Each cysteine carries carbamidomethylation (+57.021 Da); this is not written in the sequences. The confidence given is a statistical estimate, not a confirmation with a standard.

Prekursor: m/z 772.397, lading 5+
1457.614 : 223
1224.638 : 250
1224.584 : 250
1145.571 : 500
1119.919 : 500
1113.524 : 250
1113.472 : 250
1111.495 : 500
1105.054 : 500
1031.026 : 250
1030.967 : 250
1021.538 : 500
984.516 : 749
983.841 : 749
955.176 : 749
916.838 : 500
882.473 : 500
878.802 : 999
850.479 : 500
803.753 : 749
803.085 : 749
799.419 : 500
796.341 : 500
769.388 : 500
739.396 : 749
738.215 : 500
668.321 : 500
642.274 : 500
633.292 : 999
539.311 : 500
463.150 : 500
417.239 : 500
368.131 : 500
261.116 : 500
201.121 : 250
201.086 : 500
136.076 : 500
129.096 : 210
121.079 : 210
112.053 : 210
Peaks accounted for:
- 769.388: y7
- 882.473: y8
- 1224.638: y11
- 803.085: y21+++
- 878.802: y23+++
- 983.841: y26+++
- 1021.538: y27+++
- 796.341: b7
- 1111.495: b10
- 1224.584: b11
- 201.121: y2-NH3
- 739.396: y13-H2O++
- 633.292: internal PFSATE
- 136.076: imm Y
ID: YPFSATEISDLVQGLERVEDLRDQLTLDDLHAAK, 0.60

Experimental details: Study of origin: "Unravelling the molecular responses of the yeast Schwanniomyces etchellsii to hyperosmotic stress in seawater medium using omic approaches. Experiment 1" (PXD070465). Cells lysed, protein cleaned on 1D SDS-PAGE gel, trypsin digestion; nanoLC C18, 45 min gradient, TripleTOF 6600plus in SWATH mode, spectral library from gel slices. Recorded for this sample: organism: Schwanniomyces etchellsii; strain: CECT 11406; material: yeast cells. Digestion enzyme: trypsin. Data acquired on TripleTOF 6600+.